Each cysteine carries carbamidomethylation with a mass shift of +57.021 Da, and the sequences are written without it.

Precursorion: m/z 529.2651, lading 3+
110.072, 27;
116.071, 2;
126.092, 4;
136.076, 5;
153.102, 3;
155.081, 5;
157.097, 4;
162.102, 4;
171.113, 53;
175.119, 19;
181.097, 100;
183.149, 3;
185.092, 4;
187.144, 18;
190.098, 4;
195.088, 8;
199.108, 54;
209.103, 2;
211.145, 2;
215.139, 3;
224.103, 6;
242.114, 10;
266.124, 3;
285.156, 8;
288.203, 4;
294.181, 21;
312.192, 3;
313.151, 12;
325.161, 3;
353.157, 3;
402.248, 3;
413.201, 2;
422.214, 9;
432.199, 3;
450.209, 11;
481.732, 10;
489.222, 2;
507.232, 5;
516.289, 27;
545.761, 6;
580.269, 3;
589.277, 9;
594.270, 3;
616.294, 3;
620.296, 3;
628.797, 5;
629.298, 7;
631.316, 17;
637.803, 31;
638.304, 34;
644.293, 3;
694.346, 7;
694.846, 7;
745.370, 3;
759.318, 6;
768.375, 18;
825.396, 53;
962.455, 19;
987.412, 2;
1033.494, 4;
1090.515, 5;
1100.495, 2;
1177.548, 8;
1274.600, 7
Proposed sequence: PTLPSGAHGHDNNIR
Est. probability: 99%
Mods: none | Chemical formula: C66H104N24O22 | Theoretical neutral mass: 1584.7757 Da | Precursor error: -1.4 ppm | Explained intensity: 90% | Bonds covered: 13 of 14 | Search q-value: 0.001 | Precursor neutral mass: 1584.773 Da | Specificity: one end was not made by the enzyme | Residues the ladder does not order: P1-T2
Peak assignments: 110.072 = imm H | 157.097 = int PS-CO | 171.113 = a2 | 175.119 = y1 | 181.097 = b2-H2O | 183.149 = int LP-CO | 185.092 = int PS | 187.144 = int TL-CO | 195.088 = int HG | 199.108 = b2 | 209.103 = int AH | 211.145 = int LP | 215.139 = int TL | 224.103 = int PSG-H2O | 242.114 = int PSG | 266.124 = int GAH | 288.203 = y2 | 294.181 = b3-H2O | 312.192 = b3 | 313.151 = int PSGA | 353.157 = int SGAH | 402.248 = y3 | 413.201 = y7++ | 450.209 = int PSGAH | 481.732 = y8++ | 507.232 = int PSGAHG | 516.289 = y4 | 545.761 = y10++ | 580.269 = y11-H2O++ | 589.277 = y11++ | 628.797 = y12-H2O++ | 629.298 = y12-H2O++ isotope | 631.316 = y5 | 637.803 = y12++ | 638.304 = y12++ isotope | 694.346 = y13++ | 694.846 = y13++ isotope | 768.375 = y6 | 825.396 = y7 | 962.455 = y8 | 1033.494 = y9 | 1090.515 = y10 | 1177.548 = y11 | 1274.600 = y12

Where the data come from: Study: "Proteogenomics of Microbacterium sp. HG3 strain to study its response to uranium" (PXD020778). The sample was obtained from Microbacterium sp. Conditions of this sample: strain: HG3. The proteins had been digested by trypsin. The instrument used was Q Exactive HF.